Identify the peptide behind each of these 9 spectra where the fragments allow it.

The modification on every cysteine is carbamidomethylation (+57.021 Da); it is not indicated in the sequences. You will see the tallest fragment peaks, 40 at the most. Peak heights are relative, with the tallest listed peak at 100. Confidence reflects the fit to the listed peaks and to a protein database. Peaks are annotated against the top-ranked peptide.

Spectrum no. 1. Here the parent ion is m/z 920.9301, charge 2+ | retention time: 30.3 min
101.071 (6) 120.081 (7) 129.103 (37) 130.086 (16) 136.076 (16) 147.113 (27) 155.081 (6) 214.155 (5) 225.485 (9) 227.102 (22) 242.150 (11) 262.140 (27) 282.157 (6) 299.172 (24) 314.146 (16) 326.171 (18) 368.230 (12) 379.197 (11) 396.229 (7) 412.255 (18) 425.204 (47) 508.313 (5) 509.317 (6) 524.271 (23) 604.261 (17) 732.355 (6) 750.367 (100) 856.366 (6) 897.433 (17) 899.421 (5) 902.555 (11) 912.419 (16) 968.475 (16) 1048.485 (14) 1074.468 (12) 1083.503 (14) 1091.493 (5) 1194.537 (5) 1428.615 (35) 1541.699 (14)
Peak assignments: 147.11 (y1 +K); 262.14 (y2 +D); 425.20 (y3 +Y); 524.27 (y4 +V); 750.37 (y6 +PE); 897.43 (y7 +F); 968.48 (y8 +A); 1083.50 (y9 +D); 1428.62 (y12 +GCQ); 1541.70 (y13 +L); 1091.49 (b9); 129.10 (y1-H2O); 130.09 (y1-NH3); 732.36 (y6-H2O); 1194.54 (y10-NH3); 282.16 (b2-H2O); 856.37 (b7-NH3); 1074.47 (b9-NH3); 912.42 (precursor-NH3 2+); 214.16 (QL-CO internal); 227.10 (PE internal); 242.15 (QL internal); 299.17 (QLG internal); 326.17 (PEV internal); 604.26 (PEVYD internal); 101.07 (Q immonium); 120.08 (F immonium); 136.08 (Y immonium)
Peptide: (carb)-KQLGCQDAFPEVYDK (90%)
Mods: carbamylation on the N-terminus; Chemical formula: C80H121N21O27S; Calculated monoisotopic mass: 1839.8461 Da; Error: -0.3 ppm; Bond coverage: 10 of 14; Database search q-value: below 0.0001; Organism: Mus musculus; Neutral mass: 1839.846 Da

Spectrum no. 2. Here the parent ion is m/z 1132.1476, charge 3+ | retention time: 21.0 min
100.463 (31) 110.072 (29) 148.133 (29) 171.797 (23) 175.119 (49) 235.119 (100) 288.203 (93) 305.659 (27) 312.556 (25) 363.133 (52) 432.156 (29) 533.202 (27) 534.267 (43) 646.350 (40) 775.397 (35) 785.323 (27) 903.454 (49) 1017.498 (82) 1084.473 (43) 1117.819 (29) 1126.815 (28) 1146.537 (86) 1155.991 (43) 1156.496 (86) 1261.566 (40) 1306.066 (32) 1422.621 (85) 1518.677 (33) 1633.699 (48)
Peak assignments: 175.12 (y1 +R); 288.20 (y2 +L); 646.35 (y6); 775.40 (y7 +E); 903.45 (y9 +GA); 1017.50 (y10 +N); 1146.54 (y11 +E); 1261.57 (y12 +D); 1518.68 (y14 +EQ); 1633.70 (y15 +D); 1155.99 (y21 2+); 1422.62 (y26 2+); 363.13 (b3 +(carb)-TAM(ox)); 785.32 (b7); 1084.47 (b10 +VAE); 432.16 (b4-H2O); 533.20 (b5-H2O); 235.12 (PH internal); 534.27 (PHVAE internal); 110.07 (H immonium); 1156.50 (y21 2+ isotope)
Peptide: (carb)-TAM(ox)STPHVAEPAENEHDEQDENGAEASAELR (40%)
Neutral mass: 3393.421 Da

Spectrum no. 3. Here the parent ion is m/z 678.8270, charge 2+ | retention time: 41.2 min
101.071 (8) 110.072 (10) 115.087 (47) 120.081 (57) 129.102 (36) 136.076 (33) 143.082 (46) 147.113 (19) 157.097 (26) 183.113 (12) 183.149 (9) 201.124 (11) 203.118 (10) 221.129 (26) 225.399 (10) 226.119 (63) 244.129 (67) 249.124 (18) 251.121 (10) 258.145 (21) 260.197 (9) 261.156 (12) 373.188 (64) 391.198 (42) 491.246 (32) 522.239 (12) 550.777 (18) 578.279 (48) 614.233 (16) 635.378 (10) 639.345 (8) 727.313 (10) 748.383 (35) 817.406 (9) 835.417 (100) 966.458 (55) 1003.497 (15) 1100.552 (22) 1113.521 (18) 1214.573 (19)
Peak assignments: 147.11 (y1 +K); 491.25 (y4 +SQE); 578.28 (y5 +S); 748.38 (y7 +AV); 835.42 (y8 +S); 966.46 (y9 +M); 1113.52 (y10 +F); 1214.57 (y11 +T); 143.08 (b1 +(carb)-V); 244.13 (b2 +T); 391.20 (b3 +F); 522.24 (b4 +M); 129.10 (y1-H2O); 258.15 (y2-H2O); 817.41 (y8-H2O); 226.12 (b2-H2O); 373.19 (b3-H2O); 115.09 (a1); 221.13 (TF-CO internal); 249.12 (TF internal); 101.07 (Q immonium); 120.08 (F immonium)
Peptide: (carb)-VTFMSAVSSQEK (90%)
Mods: carbamylation on the N-terminus; Chemical formula: C57H93N15O21S; Calculated monoisotopic mass: 1355.6391 Da; Error: +0.2 ppm; Bond coverage: 8 of 11; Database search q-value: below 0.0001; Organism: Mus musculus; Neutral mass: 1355.639 Da

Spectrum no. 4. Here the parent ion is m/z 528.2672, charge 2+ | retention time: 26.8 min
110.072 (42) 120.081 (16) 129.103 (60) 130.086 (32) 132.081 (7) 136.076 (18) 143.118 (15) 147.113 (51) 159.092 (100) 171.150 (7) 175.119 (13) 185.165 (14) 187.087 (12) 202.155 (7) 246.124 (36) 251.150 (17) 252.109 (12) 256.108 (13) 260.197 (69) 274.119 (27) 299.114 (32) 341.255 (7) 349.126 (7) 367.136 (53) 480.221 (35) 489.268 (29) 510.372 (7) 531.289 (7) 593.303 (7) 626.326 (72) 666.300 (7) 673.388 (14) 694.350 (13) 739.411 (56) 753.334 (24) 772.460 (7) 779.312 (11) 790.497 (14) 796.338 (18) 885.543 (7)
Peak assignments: 147.11 (y1 +K); 260.20 (y2 +L); 489.27 (y4 +ND); 626.33 (y5 +H); 739.41 (y6 +L); 796.34 (b6); 129.10 (y1-H2O); 130.09 (y1-NH3); 299.11 (b2-H2O); 779.31 (b6-NH3); 251.15 (LH internal); 252.11 (HN internal); 367.14 (HND internal); 480.22 (LHND internal); 110.07 (H immonium); 159.09 (W immonium)
Peptide: (carb)-SWLHNDLK (85%)
Mods: carbamylation on the N-terminus; Chemical formula: C47H70N14O14; Calculated monoisotopic mass: 1054.5196 Da; Error: +0.2 ppm; Bond coverage: 5 of 7; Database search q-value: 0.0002; Organism: Mus musculus; Neutral mass: 1054.520 Da

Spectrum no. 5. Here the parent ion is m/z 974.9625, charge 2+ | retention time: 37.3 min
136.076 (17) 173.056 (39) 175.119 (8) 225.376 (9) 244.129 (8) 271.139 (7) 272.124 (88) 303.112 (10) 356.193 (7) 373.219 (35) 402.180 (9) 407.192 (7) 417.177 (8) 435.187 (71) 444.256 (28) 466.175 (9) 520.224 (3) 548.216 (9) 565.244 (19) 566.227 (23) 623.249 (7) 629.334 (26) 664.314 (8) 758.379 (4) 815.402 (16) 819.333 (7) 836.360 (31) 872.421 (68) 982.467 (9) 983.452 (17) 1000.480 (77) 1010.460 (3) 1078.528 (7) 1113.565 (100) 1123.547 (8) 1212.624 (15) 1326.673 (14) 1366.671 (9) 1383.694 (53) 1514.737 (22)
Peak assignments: 175.12 (y1 +R); 373.22 (y3 +PT); 444.26 (y4 +A); 629.33 (y6 +GQ); 758.38 (y7 +E); 815.40 (y8 +G); 872.42 (y9 +G); 1000.48 (y10 +Q); 1113.57 (y11 +I); 1212.62 (y12 +V); 1326.67 (y13 +N); 1383.69 (y14 +G); 1514.74 (y15 +M); 173.06 (b1 +(carb)-E); 272.12 (b2 +V); 435.19 (b3 +Y); 566.23 (b4 +M); 623.25 (b5 +G); 836.36 (b7 +NV); 356.19 (y3-NH3); 982.47 (y10-H2O); 983.45 (y10-NH3); 1366.67 (y14-NH3); 417.18 (b3-H2O); 548.22 (b4-H2O); 819.33 (b7-NH3); 244.13 (a2); 407.19 (a3); 271.14 (GNV internal); 303.11 (MGN internal); 402.18 (MGNV internal); 466.18 (YMGN internal); 136.08 (Y immonium)
Peptide: (carb)-EVYMGNVIQGGEGQAPTR (90%)
Mods: carbamylation on the N-terminus; Chemical formula: C81H129N25O29S; Calculated monoisotopic mass: 1947.9109 Da; Error: -0.2 ppm; Bond coverage: 15 of 17; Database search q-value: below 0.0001; Organism: Mus musculus; Neutral mass: 1947.910 Da

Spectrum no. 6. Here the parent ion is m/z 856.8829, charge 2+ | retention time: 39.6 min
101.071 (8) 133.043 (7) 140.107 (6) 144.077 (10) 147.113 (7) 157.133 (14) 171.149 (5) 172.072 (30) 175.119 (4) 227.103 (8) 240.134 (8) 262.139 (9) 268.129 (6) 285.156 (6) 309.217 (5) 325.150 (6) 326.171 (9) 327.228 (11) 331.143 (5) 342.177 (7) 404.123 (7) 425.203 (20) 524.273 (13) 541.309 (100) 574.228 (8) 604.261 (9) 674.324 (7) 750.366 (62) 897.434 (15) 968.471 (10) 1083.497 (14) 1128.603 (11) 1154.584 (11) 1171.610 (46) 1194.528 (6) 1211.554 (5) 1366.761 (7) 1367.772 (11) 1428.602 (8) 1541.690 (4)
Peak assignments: 147.11 (y1 +K); 262.14 (y2 +D); 425.20 (y3 +Y); 524.27 (y4 +V); 750.37 (y6 +PE); 897.43 (y7 +F); 968.47 (y8 +A); 1083.50 (y9 +D); 1211.55 (y10 +Q); 1428.60 (y12 +GC); 1541.69 (y13 +L); 172.07 (b1 +(carb)-Q); 285.16 (b2 +L); 342.18 (b3 +G); 1194.53 (y10-NH3); 268.13 (b2-NH3); 325.15 (b3-NH3); 144.08 (a1); 227.10 (PE internal); 326.17 (PEV internal); 331.14 (LGC internal); 404.12 (CQD internal); 604.26 (PEVYD internal); 101.07 (Q immonium); 133.04 (C(cam) immonium)
Peptide: (carb)-QLGCQDAFPEVYDK (85%)
Mods: carbamylation on the N-terminus; Chemical formula: C74H109N19O26S; Calculated monoisotopic mass: 1711.7512 Da; Error: +0.0 ppm; Bond coverage: 12 of 13; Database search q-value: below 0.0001; Organism: Mus musculus; Neutral mass: 1711.751 Da

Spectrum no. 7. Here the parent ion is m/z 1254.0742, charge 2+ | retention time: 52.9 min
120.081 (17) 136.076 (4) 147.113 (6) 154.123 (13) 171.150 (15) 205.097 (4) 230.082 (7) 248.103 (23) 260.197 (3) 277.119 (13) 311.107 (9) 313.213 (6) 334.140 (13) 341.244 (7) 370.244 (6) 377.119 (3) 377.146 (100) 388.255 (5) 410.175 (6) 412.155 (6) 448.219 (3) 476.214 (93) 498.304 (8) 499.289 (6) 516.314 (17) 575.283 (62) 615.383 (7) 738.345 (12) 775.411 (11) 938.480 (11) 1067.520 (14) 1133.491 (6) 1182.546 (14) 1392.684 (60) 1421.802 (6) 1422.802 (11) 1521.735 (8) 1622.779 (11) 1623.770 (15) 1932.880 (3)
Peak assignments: 147.11 (y1 +K); 260.20 (y2 +L); 388.26 (y3 +Q); 516.31 (y4 +Q); 615.38 (y5 +V); 775.41 (y6 +C); 938.48 (y7 +Y); 1067.52 (y8 +E); 1182.55 (y9 +D); 1392.68 (y11 +PI); 1521.74 (y12 +E); 1622.78 (y13 +T); 1932.88 (y15 +YM(ox)); 248.10 (b2 +(carb)-GF); 377.15 (b3 +E); 476.21 (b4 +V); 575.28 (b5 +V); 738.35 (b6 +Y); 370.24 (y3-H2O); 498.30 (y4-H2O); 499.29 (y4-NH3); 448.22 (a4); 277.12 (FE internal); 311.11 (YM(ox) internal); 410.18 (VYM(ox) internal); 412.16 (YM(ox)T internal); 120.08 (F immonium); 136.08 (Y immonium); 1623.77 (y13 isotope)
Peptide: (carb)-GFEVVYM(ox)TEPIDEYCVQQLK (90%)
Mods: carbamylation on the N-terminus and oxidation on M7; Chemical formula: C111H167N25O37S2; Calculated monoisotopic mass: 2506.1396 Da; Error: -2.3 ppm; Bond coverage: 17 of 19; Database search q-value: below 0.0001; Organism: Mus musculus; Neutral mass: 2506.134 Da

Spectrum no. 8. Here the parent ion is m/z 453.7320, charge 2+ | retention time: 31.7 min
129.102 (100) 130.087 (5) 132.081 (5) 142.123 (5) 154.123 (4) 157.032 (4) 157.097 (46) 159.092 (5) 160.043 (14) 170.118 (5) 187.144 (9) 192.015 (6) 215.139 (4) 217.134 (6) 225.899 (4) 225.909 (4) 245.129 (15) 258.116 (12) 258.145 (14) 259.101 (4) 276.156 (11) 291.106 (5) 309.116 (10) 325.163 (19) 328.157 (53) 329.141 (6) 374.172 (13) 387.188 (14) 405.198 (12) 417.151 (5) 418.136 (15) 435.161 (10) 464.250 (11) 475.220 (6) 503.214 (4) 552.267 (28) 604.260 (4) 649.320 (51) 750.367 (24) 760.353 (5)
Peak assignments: 276.16 (y2 +EK); 405.20 (y3 +E); 552.27 (y4 +F); 649.32 (y5 +P); 325.16 (y5 2+); 750.37 (y6 +T); 157.10 (b1 +(carb)-I); 258.15 (b2 +T); 760.35 (b6); 130.09 (y1-NH3); 387.19 (y3-H2O); 129.10 (a1); 217.13 (PF-CO internal); 245.13 (PF internal); 374.17 (PFE internal); 475.22 (TPFE internal); 503.21 (PFEE internal)
Peptide: (carb)-ITPFEEK (85%)
Mods: carbamylation on the N-terminus; Chemical formula: C41H63N9O14; Calculated monoisotopic mass: 905.4494 Da; Error: -0.0 ppm; Bond coverage: 6 of 6; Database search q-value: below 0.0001; Organism: Mus musculus; Neutral mass: 905.449 Da

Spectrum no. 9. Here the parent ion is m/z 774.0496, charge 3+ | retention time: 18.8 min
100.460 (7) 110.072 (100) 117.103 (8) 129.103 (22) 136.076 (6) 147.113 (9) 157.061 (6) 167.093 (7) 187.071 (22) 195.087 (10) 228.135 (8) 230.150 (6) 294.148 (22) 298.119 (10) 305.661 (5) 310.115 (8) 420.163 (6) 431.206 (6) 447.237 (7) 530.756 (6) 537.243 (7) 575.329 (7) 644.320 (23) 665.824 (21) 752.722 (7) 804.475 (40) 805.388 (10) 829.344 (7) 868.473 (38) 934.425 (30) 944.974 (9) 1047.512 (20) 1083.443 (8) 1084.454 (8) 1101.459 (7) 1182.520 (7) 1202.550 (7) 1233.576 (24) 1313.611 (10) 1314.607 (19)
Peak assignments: 147.11 (y1 +K); 294.15 (y2 +M(ox)); 431.21 (y3 +H); 868.47 (y7); 228.14 (b2 +VQ); 537.24 (b5 +GHD); 829.34 (b7 +YE); 1101.46 (b11); 1313.61 (b13 +VI); 129.10 (y1-H2O); 230.15 (y2-CH4SO); 804.48 (y7-CH4SO); 1083.44 (b11-H2O); 1182.52 (b12-H2O); 167.09 (GH-CO internal); 195.09 (GH internal); 310.12 (GHD internal); 575.33 (PLNLH internal); 110.07 (H immonium); 136.08 (Y immonium); 1084.45 (b11-H2O isotope); 1314.61 (b13 isotope)
Peptide: VQGHDYEAGGSVIHPLNLHM(ox)K isolated at M+2 (90%)
Mods: oxidation on M20; Chemical formula: C101H156N30O31S; Calculated monoisotopic mass: 2317.1273 Da; Bond coverage: 9 of 20; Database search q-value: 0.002; Organism: Mus musculus; Neutral mass: 2319.127 Da (M+2 peak)

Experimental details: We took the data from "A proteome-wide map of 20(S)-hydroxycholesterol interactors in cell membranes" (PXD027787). The sample originates from Mus musculus. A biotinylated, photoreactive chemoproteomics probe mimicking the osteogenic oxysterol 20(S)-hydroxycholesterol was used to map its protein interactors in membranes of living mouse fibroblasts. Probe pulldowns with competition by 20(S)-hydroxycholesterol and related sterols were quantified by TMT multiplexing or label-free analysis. Recorded for this sample: strain: NIH3T3; material: cell lysate; extract: biotinylated 20(S)-hydroxycholesterol probe pulldown. Protein cleavage by trypsin. Spectra were acquired by HCD fragmentation.